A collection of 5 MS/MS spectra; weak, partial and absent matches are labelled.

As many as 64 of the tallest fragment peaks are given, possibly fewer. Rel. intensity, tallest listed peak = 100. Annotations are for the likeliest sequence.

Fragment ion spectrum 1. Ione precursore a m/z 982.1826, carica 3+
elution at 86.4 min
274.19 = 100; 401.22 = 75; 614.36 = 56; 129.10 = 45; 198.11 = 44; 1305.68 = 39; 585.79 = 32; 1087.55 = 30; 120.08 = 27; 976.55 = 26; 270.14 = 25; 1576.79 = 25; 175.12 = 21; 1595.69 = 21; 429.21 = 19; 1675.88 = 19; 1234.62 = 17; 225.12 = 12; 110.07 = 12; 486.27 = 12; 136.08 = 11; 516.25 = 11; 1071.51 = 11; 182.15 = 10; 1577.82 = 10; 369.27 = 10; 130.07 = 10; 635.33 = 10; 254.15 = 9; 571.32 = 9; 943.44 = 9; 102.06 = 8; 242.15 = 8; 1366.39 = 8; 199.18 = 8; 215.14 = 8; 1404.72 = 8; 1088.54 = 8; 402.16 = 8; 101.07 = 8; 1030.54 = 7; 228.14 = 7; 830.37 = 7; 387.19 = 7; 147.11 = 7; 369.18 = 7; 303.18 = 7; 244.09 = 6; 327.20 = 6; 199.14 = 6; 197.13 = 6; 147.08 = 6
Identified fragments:
m/z 175.12: y1+
m/z 274.19: y2+
m/z 486.27: y4+
m/z 614.36: y5+
m/z 1030.54: y9+
m/z 1087.55: y10+
m/z 1234.62: y11+
m/z 1305.68: y12+
m/z 1404.72: y13+
m/z 1675.88: y16+
m/z 429.21: b2+
m/z 516.25: b3+
m/z 830.37: b6+
m/z 943.44: b7+
m/z 1071.51: b8+
m/z 585.79: b9++
m/z 635.33: b10++
m/z 215.14: a1+
m/z 401.22: a2+
m/z 199.14: VV internal
m/z 228.14: QV internal
m/z 242.15: IQ internal
m/z 244.09: NE internal
m/z 327.20: QVV internal
m/z 402.16: SANE internal
m/z 101.07: imm Q
m/z 102.06: imm E
m/z 120.08: imm F
Best candidate: K[Glutaryl]WSANEIQVVVATVAFGMGIDKPDVR
Est. probability: 80%
Also possible: another sequence or form (confidence 20%)

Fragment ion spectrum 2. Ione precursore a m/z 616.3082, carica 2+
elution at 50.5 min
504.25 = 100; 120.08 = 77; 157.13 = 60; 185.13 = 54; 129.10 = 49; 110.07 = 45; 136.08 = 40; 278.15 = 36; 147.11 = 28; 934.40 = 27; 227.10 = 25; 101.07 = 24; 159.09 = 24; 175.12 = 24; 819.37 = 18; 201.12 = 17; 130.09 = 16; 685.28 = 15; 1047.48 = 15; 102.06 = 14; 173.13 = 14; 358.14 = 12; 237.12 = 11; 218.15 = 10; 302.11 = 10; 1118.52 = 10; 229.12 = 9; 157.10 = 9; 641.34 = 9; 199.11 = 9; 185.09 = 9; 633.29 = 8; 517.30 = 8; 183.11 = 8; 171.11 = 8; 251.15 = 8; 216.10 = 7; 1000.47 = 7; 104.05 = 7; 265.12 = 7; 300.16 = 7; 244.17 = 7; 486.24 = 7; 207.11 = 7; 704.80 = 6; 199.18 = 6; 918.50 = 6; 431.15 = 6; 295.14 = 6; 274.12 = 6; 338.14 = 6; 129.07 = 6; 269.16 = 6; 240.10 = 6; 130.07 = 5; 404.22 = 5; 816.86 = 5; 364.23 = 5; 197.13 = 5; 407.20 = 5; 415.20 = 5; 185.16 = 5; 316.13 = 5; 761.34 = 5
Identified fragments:
m/z 147.11: y1+
m/z 278.15: y2+
m/z 407.20: y3+
m/z 504.25: y4+
m/z 633.29: y5+
m/z 819.37: y6+
m/z 934.40: y7+
m/z 1047.48: y8+
m/z 1118.52: y9+
m/z 185.13: b2+
m/z 129.10: y1-H2O+
m/z 130.09: y1-NH3+
m/z 486.24: y4-H2O+
m/z 157.13: a2+
m/z 199.11: EP-CO internal
m/z 201.12: ID-CO internal
m/z 227.10: EP internal
m/z 229.12: ID internal
m/z 274.12: DW-CO internal
m/z 300.16: AID internal
m/z 302.11: DW internal
m/z 316.13: WE internal
m/z 358.14: PEM internal
m/z 415.20: IDW internal
m/z 431.15: DWE internal
m/z 102.06: imm E
m/z 104.05: imm M
m/z 159.09: imm W
Best candidate: IAIDWEPEMK
Est. probability: 99%

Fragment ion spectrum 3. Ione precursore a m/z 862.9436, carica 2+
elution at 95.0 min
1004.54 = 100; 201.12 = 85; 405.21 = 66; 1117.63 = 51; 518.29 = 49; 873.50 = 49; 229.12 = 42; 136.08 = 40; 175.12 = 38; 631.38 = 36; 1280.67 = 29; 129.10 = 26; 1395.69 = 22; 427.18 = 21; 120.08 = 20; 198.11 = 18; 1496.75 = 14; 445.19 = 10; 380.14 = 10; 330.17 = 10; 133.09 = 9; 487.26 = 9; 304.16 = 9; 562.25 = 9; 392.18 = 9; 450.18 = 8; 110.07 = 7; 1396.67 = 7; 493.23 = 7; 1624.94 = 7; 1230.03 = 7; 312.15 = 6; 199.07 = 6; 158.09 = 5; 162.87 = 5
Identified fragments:
m/z 175.12: y1+
m/z 304.16: y2+
m/z 405.21: y3+
m/z 518.29: y4+
m/z 631.38: y5+
m/z 873.50: y6+
m/z 1004.54: y7+
m/z 1117.63: y8+
m/z 1496.75: y11+
m/z 229.12: b2+
m/z 330.17: b3+
m/z 445.19: b4+
m/z 158.09: y1-NH3+
m/z 312.15: b3-H2O+
m/z 427.18: b4-H2O+
m/z 201.12: a2+
m/z 380.14: TDY internal
m/z 392.18: DYL internal
m/z 487.26: LMK[Glutaryl] internal
m/z 493.23: LTDY internal
m/z 136.08: imm Y
Best candidate: DLTDYLMK[Glutaryl]ILTER
Est. probability: 90%

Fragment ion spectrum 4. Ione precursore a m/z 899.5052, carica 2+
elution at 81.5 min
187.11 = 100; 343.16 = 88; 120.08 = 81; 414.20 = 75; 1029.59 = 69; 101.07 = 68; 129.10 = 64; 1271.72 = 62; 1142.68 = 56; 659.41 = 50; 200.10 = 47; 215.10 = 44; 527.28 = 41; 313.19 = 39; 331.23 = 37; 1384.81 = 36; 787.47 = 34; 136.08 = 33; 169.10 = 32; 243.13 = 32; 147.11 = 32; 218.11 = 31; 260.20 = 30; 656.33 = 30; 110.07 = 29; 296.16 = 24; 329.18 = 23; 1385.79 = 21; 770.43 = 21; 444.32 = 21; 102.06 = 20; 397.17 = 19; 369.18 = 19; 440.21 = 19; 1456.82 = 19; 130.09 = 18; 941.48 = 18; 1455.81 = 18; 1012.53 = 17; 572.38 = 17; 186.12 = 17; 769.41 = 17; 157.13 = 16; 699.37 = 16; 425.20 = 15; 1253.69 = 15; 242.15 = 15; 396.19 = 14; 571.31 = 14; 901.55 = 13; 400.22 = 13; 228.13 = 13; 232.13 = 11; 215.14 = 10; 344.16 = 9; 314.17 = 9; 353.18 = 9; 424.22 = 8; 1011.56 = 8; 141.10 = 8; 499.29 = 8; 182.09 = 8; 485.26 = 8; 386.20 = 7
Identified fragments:
m/z 147.11: y1+
m/z 260.20: y2+
m/z 331.23: y3+
m/z 444.32: y4+
m/z 572.38: y5+
m/z 659.41: y6+
m/z 787.47: y7+
m/z 1029.59: y9+
m/z 1142.68: y10+
m/z 1271.72: y11+
m/z 1384.81: y12+
m/z 215.10: b2+
m/z 343.16: b3+
m/z 414.20: b4+
m/z 527.28: b5+
m/z 656.33: b6+
m/z 769.41: b7+
m/z 129.10: y1-H2O+
m/z 130.09: y1-NH3+
m/z 1253.69: y11-H2O+
m/z 396.19: b4-H2O+
m/z 397.17: b4-NH3+
m/z 187.11: a2+
m/z 386.20: a4+
m/z 499.29: a5+
m/z 200.10: QA internal
m/z 215.14: LE-CO internal
m/z 228.13: VQ internal
m/z 242.15: LQ internal
m/z 243.13: LE internal
m/z 296.16: ALE-H2O internal
m/z 313.19: QAL internal
m/z 314.17: ALE internal
m/z 329.18: LQS internal
m/z 344.16: QSQ internal
m/z 400.22: SQLA internal
m/z 485.26: LEIE internal
m/z 101.07: imm Q
m/z 102.06: imm E
Best candidate: N[Deamidated]VQALEIELQSQLALK
Est. probability: 95%

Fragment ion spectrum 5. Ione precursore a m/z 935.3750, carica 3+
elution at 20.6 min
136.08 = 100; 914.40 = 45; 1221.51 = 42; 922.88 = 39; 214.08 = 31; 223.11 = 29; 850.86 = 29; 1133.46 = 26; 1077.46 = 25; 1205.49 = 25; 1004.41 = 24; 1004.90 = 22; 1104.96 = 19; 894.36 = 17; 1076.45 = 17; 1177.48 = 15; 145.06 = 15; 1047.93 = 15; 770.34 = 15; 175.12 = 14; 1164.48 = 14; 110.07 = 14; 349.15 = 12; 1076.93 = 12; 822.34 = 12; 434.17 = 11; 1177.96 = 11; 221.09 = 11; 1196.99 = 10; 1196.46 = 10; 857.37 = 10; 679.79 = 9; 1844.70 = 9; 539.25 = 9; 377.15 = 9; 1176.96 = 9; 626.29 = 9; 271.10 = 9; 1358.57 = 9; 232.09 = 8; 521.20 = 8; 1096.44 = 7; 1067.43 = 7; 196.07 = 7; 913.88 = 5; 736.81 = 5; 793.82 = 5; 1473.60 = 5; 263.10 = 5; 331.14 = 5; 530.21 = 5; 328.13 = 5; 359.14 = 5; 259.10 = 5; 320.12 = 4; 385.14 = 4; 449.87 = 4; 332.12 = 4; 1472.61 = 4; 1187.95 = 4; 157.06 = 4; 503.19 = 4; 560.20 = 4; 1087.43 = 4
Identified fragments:
m/z 175.12: y1+
m/z 539.25: y5+
m/z 626.29: y6+
m/z 770.34: y8+
m/z 857.37: y9+
m/z 914.40: y10+
m/z 1077.46: y11+
m/z 1164.48: y12+
m/z 1221.51: y13+
m/z 1358.57: y14+
m/z 679.79: y14++
m/z 1472.61: y16+
m/z 736.81: y16++
m/z 793.82: y18++
m/z 822.34: y19++
m/z 850.86: y20++
m/z 894.36: y21++
m/z 922.88: y22++
m/z 1004.41: y23++
m/z 1047.93: y24++
m/z 1076.45: y25++
m/z 1104.96: y26++
m/z 1133.46: y27++
m/z 1205.49: y29++
m/z 145.06: b2+
m/z 232.09: b3+
m/z 1176.96: b29++
m/z 913.88: y22-H2O++
m/z 1067.43: y25-H2O++
m/z 1096.44: y26-NH3++
m/z 1196.99: y29-NH3++
m/z 214.08: b3-H2O+
m/z 377.15: b4-H2O+
m/z 434.17: b5-H2O+
m/z 521.20: b6-H2O+
m/z 1196.46: b30-H2O++
m/z 221.09: YG internal
m/z 259.10: GSGG internal
m/z 110.07: imm H
m/z 136.08: imm Y
m/z 1473.60: y16+ iso1
Best candidate: GSSYGSGGGSYGSGGGGGGHGSYGSGSSSGGYR
Est. probability: 99%

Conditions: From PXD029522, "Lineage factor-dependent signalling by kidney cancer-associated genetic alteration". The sample was obtained from Homo sapiens. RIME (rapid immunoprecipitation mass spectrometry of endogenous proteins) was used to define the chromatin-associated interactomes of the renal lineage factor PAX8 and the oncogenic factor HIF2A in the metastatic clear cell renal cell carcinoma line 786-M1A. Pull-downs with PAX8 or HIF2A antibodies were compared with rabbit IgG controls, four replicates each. Protein cleavage by trypsin. For these measurements the instrument was Q Exactive and fragmentation was done by HCD.